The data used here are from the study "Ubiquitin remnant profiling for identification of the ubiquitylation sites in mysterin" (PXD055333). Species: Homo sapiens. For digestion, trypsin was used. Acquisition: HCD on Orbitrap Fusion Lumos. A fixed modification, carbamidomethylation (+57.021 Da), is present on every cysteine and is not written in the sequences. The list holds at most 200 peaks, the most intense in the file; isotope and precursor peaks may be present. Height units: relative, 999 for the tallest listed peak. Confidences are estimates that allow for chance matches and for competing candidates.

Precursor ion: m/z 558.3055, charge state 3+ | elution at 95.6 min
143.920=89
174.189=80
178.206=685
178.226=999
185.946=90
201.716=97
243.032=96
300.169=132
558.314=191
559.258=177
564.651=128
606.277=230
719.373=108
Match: LWEIGK[GG]IIGGMWR - very likely, 90%
Modifications: a diglycine remnant of ubiquitin on K6
Formula: C78H121N21O18S
Matched intensity: 15%
Protein's organism: Homo sapiens
Precursor neutral mass: 1671.895 Da
Labelled peaks: b2 (300.169), y5 (606.277), y6 (719.373)